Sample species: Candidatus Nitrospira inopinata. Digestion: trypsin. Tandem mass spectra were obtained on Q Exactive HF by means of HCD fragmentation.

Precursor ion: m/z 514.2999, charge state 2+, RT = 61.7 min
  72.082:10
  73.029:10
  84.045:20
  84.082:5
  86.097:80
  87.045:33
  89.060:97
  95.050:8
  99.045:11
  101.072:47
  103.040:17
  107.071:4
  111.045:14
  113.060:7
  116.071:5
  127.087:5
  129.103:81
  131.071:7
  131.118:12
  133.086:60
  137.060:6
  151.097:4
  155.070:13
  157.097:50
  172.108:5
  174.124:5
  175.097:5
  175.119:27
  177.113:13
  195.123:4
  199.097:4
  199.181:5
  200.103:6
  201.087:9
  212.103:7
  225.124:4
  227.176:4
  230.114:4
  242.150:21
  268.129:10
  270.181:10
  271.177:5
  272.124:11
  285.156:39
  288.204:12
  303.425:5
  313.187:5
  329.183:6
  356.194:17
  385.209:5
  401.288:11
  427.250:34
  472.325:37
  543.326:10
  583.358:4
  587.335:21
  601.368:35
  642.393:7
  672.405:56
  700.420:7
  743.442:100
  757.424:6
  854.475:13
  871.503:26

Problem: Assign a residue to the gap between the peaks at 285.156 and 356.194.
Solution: The gap is 71.038, which matches alanine (A), residue mass 71.037.

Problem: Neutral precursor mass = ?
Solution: 1026.585 Da. Working: subtract the proton mass 1.00728 from the m/z, then multiply by 2.

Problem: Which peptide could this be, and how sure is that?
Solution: (carb)-IQAAEALLR - 0.90

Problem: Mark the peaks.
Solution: immonium E-18 = 84.045, immonium L/I = 86.097, immonium Q = 101.072, a1 = 129.103, b1 = 157.097, internal-QA-28 = 172.108, y1 = 175.119, internal-LL-28 = 199.181, internal-QA = 200.103, internal-AE = 201.087, internal-LL = 227.176, b2-17 = 268.129, y2-17 = 271.177, internal-AAE = 272.124, b2 = 285.156, y2 = 288.204, b3 = 356.194, internal-AEAL = 385.209, y3 = 401.288, y8-18^2+ = 427.250, y4 = 472.325, y5-18 = 583.358, y5 = 601.368, y6 = 672.405, y7 = 743.442, y8-17 = 854.475, y8 = 871.503

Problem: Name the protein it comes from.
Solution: Glycoside hydrolase, family 15 (NITINOP_2748, A0A0S4KWX0), residues 437 to 445.